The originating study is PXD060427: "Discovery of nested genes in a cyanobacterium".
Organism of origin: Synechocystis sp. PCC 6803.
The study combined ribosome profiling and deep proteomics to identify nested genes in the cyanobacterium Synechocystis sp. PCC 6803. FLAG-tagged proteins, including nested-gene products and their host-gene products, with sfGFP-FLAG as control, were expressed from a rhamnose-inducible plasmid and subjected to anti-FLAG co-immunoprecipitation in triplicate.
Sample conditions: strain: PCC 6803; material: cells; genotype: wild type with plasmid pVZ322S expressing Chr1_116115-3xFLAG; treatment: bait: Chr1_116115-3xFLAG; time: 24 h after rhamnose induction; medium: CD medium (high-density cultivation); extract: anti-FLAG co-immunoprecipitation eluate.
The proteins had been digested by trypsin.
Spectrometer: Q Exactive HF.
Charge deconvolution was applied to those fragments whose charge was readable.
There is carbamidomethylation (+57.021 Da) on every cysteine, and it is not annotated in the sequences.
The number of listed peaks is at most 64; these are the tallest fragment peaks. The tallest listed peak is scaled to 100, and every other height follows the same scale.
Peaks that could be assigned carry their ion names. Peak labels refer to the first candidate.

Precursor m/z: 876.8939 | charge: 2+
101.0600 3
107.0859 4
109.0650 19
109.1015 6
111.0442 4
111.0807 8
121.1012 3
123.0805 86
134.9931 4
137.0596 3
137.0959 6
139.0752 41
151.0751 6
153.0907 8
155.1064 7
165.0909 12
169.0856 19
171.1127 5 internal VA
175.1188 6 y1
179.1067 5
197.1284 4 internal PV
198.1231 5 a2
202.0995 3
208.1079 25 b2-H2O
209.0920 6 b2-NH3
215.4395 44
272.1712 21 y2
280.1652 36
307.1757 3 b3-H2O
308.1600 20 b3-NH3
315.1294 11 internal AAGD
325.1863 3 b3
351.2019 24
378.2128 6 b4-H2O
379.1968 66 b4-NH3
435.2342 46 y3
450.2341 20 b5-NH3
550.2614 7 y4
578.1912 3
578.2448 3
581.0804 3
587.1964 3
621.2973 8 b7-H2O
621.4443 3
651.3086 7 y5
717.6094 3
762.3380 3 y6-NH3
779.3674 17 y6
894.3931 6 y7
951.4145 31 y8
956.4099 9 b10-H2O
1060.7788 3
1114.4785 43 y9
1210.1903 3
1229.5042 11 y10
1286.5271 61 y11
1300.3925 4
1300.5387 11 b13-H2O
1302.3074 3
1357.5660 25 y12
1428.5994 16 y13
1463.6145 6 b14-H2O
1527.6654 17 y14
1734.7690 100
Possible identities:
1. QPVAAGDYGDQTDYPR (99%)
Mods: none
Formula: C75H109N21O28
Precursor mass error: -1.1 ppm
Explained intensity: 52%
Backbone bonds with an ion: 14 of 15
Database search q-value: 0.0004
Taxon: Synechocystis sp.
Neutral mass: 1751.773 Da
Stretches of unproven order: Q1-P2